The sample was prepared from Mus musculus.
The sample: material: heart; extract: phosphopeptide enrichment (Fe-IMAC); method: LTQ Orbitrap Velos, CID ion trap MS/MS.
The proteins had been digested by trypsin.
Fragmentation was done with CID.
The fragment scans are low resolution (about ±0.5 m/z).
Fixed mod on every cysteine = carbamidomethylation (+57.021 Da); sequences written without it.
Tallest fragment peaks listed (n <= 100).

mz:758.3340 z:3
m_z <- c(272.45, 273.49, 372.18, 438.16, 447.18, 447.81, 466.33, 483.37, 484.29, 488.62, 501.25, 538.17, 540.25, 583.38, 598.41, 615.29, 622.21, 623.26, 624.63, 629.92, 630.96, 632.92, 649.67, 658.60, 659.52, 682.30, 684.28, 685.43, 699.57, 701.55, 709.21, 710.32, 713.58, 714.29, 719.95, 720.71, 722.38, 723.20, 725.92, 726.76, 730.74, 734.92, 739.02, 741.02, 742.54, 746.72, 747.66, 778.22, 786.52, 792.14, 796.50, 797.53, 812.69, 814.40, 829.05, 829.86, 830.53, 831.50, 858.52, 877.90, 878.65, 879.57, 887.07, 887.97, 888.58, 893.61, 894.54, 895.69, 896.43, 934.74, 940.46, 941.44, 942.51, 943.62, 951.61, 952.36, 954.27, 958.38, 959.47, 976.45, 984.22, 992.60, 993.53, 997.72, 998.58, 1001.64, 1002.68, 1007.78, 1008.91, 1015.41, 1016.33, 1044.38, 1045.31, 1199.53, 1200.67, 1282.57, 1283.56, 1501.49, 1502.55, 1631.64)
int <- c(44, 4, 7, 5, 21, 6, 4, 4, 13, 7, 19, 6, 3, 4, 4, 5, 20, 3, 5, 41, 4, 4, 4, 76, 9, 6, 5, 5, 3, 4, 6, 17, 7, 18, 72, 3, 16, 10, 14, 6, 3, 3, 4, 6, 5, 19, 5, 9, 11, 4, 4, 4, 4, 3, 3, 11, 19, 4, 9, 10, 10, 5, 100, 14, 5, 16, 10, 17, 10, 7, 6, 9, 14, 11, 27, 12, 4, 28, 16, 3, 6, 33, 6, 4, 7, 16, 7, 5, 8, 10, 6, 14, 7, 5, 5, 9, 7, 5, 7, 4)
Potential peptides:
- GSNLEGGSQQGPST[Phospho]PPNTPDPR (probable)
Modified residues: phosphorylation on T14 | Source protein: Myozenin-2 (Myoz2, Q9JJW5) | Protein positions: 94-115 | Taxon: Mus musculus | Observed mass: 2271.980 Da | Order not shown by the fragments: G1-L4, P12-S13, N17-T18, P19-D20, P21-R22
Fragment ions:
272.45	y(2) +PR
484.29	y(4) +PD
699.57	y(6) +NT
796.50	y(7) +P
893.61	y(8) +P
629.92	y(11)^2 +PST[Phospho]
658.60	y(12)^2 +G
722.38	y(13)^2 +Q
786.52	y(14)^2 +Q
829.86	y(15)^2 +S
858.52	y(16)^2 +G
887.07	y(17)^2 +G
951.61	y(18)^2 +E
372.18	b(4)
501.25	b(5) +E
615.29	b(7) +GG
830.53	b(9) +SQ
958.38	b(10) +Q
1015.41	b(11) +G
1199.53	b(13) +PS
895.69	b(18)^2
1001.64	b(20)^2 +PD
466.33	y(4)-H2O
976.45	y(9)-H3PO4
942.51	y(18)-H2O^2
483.37	b(5)-H2O
540.25	b(6)-H2O
598.41	b(7)-NH3
940.46	b(10)-H2O
941.44	b(10)-NH3
1282.57	b(14)-H3PO4
739.02	b(16)-H3PO4^2
992.60	b(20)-H2O^2
725.92	p-H3PO4^3
831.50	b(9) 13C
894.54	y(8) 13C
959.47	b(10) 13C
1283.56	b(14)-H3PO4 13C